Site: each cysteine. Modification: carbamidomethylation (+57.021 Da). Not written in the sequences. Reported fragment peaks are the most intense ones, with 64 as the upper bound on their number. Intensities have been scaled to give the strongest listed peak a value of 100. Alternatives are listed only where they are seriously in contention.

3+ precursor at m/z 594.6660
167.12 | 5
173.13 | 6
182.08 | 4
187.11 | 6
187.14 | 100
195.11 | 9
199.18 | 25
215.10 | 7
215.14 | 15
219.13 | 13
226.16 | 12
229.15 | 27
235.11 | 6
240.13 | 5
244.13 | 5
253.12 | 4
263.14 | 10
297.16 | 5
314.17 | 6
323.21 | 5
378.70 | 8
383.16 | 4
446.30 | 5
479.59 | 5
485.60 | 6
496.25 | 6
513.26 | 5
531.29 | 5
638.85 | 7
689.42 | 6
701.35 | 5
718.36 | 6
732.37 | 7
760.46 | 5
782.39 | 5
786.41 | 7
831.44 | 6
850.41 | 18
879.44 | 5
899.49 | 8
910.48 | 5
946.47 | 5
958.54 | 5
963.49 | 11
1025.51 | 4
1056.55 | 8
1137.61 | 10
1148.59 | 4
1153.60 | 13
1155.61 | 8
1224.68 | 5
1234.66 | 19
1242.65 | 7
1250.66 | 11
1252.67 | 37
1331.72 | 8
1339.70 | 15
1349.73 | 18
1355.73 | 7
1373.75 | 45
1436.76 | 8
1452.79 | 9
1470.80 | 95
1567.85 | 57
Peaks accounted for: a2 (187.14), y13 (1470.80), y14 (1567.85), y12 (1373.75), b2 (215.14), y2 (219.13), internal PK (226.16), internal PP (195.11), y13-H2O (1452.79), y12-H2O (1355.73), y11(2+) (638.85), internal VS (187.11), y6 (689.42), y7 (760.46), internal PP-CO (167.12), y4 (446.30), internal PPK (323.21), internal KD (244.13), y10 (1148.59)
Ranking:
1) TIPPPKEQMAKDKVSL	99%
Mods: none | Formula: C79H136N20O24S | Precursor mass error: +0.3 ppm | Share of listed intensity explained: 50% | Cleavages seen: 9 of 15 | Observed mass: 1780.976 Da

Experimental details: The origin of the sample is Caenorhabditis elegans. Recorded for this sample: strain: syp-4::ha(ie29); gfp::cosa-1(meIs8); genotype: HA-tagged SYP-4, GFP-tagged COSA-1; material: meiotic nuclei from germline; time: young adult (48 hours after L1); medium: peptone-enriched nematode growth medium with E. coli OP50; treatment: bait: anti-HA antibody (SYP-4::HA); extract: anti-HA immunoprecipitation, in-gel digestion. Proteins were digested with chymotrypsin.